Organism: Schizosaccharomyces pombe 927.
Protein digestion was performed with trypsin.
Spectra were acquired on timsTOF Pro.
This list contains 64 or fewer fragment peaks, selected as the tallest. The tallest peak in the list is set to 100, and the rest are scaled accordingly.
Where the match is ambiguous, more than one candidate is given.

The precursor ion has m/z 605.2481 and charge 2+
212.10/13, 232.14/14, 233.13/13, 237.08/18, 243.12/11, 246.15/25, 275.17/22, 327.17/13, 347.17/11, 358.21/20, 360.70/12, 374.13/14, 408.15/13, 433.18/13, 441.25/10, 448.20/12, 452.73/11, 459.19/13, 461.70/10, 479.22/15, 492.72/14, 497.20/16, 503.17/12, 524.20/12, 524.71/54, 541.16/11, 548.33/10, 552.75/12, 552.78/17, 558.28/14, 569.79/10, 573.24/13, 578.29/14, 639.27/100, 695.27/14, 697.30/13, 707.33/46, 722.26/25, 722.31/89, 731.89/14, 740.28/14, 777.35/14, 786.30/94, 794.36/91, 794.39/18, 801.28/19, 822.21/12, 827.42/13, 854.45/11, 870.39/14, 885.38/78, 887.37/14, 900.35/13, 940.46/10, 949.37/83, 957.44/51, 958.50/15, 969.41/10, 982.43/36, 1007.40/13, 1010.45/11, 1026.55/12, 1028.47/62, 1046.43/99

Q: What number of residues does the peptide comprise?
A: Its length is 9 residues.

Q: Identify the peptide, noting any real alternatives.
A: YPYM[Oxidation]YDDAR (99%)

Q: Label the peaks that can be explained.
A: [(233.13, "a2"), (246.15, "y2"), (408.15, "PYM[Oxidation] internal"), (459.19, "y4-NH3"), (541.16, "M[Oxidation]YDD internal"), (639.27, "y5"), (722.31, "y6-CH4SO"), (786.30, "y6"), (949.37, "y7"), (982.43, "y8-CH4SO"), (1046.43, "y8")]

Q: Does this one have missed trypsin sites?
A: The peptide contains none.

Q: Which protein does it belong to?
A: Uncharacterized protein C4C3.09 (SPBC4C3.09, O43062), residues 290 to 298.

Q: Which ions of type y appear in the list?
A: y2, y5, y6, y7 and y8.